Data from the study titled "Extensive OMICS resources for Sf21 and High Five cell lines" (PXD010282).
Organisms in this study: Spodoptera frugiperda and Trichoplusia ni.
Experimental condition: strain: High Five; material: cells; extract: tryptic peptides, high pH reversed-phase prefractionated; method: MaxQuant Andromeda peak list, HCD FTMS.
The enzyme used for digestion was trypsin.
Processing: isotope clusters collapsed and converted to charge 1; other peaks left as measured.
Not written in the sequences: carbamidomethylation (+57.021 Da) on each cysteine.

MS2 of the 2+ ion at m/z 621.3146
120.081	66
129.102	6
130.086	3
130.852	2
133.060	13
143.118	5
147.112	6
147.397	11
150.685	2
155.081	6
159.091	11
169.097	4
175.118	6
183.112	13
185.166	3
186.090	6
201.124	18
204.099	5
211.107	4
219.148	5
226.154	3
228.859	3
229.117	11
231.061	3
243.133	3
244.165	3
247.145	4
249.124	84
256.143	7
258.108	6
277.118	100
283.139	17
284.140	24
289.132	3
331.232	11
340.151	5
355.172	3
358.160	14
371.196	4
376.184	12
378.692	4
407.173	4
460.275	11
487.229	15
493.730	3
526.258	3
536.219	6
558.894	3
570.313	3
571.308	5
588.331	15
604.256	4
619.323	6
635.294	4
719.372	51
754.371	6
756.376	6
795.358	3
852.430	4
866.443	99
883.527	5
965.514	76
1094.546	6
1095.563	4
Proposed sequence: FEVFMQELAK
How sure: confident, 99%
Modifications: none
Intensity explained: 70%
Observed mass: 1240.615 Da
Peak assignments:
147.112: y(1) +K
331.232: y(3) +LA
460.275: y(4) +E
588.331: y(5) +Q
719.372: y(6) +M
866.443: y(7) +F
965.514: y(8) +V
1094.546: y(9) +E
277.118: b(2) +FE
376.184: b(3) +V
129.102: y(1)-H2O
130.086: y(1)-NH3
201.124: y(2)-NH3
571.308: y(5)-NH3
249.124: a(2)
211.107: int. EV-H2O
219.148: int. VF-CO
229.117: int. EV
243.133: int. EL
247.145: int. VF
258.108: int. QE
407.173: int. FMQ
120.081: immonium F